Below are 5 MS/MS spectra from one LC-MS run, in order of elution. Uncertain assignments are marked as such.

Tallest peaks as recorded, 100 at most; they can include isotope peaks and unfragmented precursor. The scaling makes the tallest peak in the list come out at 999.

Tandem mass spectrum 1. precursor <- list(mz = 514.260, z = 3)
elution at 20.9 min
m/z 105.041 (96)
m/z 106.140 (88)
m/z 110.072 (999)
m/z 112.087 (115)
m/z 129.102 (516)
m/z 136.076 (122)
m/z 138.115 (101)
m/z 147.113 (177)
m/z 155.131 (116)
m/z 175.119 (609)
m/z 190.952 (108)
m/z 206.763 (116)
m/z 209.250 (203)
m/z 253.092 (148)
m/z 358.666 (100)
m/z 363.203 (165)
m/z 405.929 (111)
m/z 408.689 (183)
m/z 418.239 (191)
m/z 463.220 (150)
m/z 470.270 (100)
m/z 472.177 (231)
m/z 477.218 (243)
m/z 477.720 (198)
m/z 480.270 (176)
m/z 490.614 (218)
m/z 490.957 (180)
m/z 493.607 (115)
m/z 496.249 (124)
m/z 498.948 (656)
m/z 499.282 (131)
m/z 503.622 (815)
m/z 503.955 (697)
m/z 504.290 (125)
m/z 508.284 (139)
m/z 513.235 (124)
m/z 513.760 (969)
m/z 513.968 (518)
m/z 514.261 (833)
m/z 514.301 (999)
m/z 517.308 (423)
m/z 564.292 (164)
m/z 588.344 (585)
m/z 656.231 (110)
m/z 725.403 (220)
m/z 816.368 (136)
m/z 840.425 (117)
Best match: [Acetyl]-RVEHHDHAVVSGR
ID confidence: 0.80
Close rivals: none
Ions assigned: immonium H (110.072), immonium R-NH3 (112.087), y1 (175.119), internal HD (253.092), y7^2 (363.203), b6^2 (408.689), y4 (418.239), b7^2 (477.218), b7^2 isotope (477.720), p^3 (514.261), y5 (517.308), b4 (564.292), y6 (588.344), y7 (725.403), b6 (816.368), y8 (840.425)

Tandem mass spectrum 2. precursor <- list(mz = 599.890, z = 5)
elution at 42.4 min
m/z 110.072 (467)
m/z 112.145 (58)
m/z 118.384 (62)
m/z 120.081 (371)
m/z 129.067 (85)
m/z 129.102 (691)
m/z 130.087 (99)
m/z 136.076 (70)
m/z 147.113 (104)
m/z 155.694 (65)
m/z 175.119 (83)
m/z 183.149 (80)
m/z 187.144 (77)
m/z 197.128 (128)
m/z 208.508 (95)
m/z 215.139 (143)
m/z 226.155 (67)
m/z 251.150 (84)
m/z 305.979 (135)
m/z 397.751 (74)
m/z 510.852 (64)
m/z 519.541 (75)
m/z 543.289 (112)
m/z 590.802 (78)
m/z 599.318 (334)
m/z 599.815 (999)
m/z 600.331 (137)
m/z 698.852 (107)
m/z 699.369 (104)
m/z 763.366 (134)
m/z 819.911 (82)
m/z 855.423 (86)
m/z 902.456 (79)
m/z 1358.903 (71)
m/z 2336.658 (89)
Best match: QQEYDFKM[Oxidation]AQALEELRSQHDEQVR at M+1
ID confidence: 0.55
Close rivals: none
Ions assigned: immonium H (110.072), immonium F (120.081), immonium Y (136.076), y1 (175.119), y11^2 (698.852), y12^2 (763.366), y13^2 (819.911), y14^2 (855.423)

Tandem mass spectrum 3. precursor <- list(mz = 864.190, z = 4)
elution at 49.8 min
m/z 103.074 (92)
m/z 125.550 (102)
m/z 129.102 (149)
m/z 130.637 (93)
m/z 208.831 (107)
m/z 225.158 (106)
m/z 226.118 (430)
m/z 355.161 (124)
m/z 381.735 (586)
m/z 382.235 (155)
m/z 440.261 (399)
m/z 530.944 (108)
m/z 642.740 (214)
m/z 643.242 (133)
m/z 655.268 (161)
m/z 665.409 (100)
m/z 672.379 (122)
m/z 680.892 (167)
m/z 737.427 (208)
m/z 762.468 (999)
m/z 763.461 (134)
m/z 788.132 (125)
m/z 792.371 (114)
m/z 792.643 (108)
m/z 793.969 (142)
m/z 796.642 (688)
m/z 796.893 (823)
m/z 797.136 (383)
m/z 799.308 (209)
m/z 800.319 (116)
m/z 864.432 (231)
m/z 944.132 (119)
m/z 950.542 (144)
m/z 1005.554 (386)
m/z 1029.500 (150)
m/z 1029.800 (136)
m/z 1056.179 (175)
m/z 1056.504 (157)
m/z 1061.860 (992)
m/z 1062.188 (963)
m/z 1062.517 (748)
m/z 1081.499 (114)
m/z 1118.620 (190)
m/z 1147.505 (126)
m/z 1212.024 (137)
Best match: VGIPQENADHDDFDANQLLNKINEPPKPAPR at M+1
ID confidence: 0.80
Close rivals: VGIPQEN[Deamidated]ADHDDFDANQLLNKINEPPKPAPR - 0.05
Taxon: Homo sapiens
Ions assigned under the best match: a2 (129.102), internal PQ (226.118), internal PQE (355.161), y7^2 (381.735), y7^2 isotope (382.235), y4 (440.261), internal PQENAD (655.268), y6 (665.409), y18^3 (672.379), y12^2 (680.892), y13^2 (737.427), y7 (762.468), y14^2 (793.969), y28^4 (796.642), y28^4 isotope (796.893), y17^2 (950.542), y9 (1005.554), y27^3 (1029.500), y28^3 (1061.860), y28^3 isotope (1062.188), y28^3 2nd isotope (1062.517), y10 (1118.620)

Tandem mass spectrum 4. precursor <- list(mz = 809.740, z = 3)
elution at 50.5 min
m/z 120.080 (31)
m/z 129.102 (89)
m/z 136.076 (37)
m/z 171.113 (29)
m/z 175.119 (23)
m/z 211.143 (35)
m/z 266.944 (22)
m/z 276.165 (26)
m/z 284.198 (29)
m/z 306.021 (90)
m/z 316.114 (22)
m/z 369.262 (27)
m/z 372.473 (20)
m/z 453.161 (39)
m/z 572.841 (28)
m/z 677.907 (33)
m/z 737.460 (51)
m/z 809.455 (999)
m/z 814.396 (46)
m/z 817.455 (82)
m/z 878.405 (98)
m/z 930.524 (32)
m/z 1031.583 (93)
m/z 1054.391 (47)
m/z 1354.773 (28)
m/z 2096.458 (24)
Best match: QPEDADTGEEPLLTIAVNKETR at M+1
ID confidence: 0.85
Close rivals: none
Matched intensity: 22%; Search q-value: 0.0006; Taxon: Homo sapiens
Ions assigned: y1 (175.119), y2 (276.165), internal IAV (284.198), internal EDA (316.114), b4-NH3 (453.161), y10^2 (572.841), y12^2 (677.907), y7 (817.455), y8 (930.524), y9 (1031.583), b10-H2O (1054.391)

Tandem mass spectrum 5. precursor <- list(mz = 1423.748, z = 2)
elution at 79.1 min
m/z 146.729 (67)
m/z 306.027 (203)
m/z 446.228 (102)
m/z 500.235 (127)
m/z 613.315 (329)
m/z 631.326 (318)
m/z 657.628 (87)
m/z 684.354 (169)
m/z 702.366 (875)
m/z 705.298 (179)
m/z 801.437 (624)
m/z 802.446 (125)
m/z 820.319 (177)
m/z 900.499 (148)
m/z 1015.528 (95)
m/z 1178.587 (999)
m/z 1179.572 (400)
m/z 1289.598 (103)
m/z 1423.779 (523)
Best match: [Acetyl]-TISSSLAVVDLIDAIQPGC[Carbamidomethyl]INYDLVK
ID confidence: 0.40
Close rivals: none
Ions assigned: b5-H2O (500.235), b6-H2O (613.315), b6 (631.326), b7-H2O (684.354), b7 (702.366), internal PGC[Carbamidomethyl]INY (705.298), b8 (801.437), b8 isotope (802.446), b9 (900.499), b10 (1015.528), y10 (1178.587), y11-NH3 (1289.598)

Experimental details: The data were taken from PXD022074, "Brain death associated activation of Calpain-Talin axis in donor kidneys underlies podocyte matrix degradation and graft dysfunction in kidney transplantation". The sample comes from Homo sapiens. Experimental condition: run type: fraction series; material: kidney cortex biopsy, pooled; fraction: gel slice 11. The peptides result from digestion with trypsin. Acquisition was done on Q Exactive HF.